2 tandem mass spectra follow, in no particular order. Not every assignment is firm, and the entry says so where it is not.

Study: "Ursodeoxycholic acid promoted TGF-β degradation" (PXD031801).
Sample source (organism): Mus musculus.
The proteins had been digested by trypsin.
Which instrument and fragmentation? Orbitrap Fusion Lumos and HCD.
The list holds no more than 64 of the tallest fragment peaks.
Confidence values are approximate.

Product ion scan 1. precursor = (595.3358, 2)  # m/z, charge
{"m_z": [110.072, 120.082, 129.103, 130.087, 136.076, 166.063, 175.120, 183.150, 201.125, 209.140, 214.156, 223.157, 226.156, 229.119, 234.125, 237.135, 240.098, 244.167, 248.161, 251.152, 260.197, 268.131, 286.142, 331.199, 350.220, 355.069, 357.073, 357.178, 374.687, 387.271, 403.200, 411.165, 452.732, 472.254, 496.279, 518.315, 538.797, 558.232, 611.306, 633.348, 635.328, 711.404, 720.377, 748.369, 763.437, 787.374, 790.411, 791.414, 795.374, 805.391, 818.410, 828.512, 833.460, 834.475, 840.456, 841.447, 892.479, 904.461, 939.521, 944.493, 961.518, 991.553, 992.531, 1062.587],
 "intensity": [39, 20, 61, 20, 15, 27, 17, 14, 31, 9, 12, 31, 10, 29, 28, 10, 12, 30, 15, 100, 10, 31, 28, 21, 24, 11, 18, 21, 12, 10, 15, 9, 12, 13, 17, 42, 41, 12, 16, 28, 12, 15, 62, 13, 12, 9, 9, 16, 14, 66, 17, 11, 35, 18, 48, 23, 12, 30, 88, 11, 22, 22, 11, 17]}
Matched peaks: {"244.167": "y2", "331.199": "y3", "711.404": "y7", "840.456": "y8", "939.521": "y9", "538.797": "y10^2+", "251.152": "b2", "350.220": "b3", "129.103": "y1-H2O", "130.087": "y1-NH3", "226.156": "y2-H2O", "223.157": "a2", "268.131": "internal IN(-17.03)G", "110.072": "Imm-H"}
Peptide matches:
#1 LHVEIN(-17.03)GISPK (confidence 0.70)

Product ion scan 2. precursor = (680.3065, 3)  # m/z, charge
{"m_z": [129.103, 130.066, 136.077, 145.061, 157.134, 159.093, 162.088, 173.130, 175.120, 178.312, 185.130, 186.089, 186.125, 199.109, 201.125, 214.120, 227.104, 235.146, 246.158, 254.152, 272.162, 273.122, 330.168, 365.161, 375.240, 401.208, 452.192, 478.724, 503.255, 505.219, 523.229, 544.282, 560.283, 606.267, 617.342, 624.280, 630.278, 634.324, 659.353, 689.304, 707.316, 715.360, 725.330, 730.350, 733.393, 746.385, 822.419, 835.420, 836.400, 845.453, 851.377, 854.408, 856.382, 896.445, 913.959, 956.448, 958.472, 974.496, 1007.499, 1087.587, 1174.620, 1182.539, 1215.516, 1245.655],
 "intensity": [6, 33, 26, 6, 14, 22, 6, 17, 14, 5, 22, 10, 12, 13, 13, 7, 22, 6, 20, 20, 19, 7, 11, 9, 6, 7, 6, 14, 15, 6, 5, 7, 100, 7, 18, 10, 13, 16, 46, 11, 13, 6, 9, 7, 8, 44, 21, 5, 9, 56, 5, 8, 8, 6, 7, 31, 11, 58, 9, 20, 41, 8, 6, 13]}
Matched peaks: {"544.282": "y4", "730.350": "y6", "956.448": "y8", "478.724": "y8^2+", "1182.539": "y10", "630.278": "b7", "856.382": "b9", "129.103": "y1-H2O", "201.125": "y2-NH3", "136.077": "Imm-Y"}
Peptide matches:
#1 VAGESADPEPEPEADYYAK as its M+1 isotope (confidence 0.70)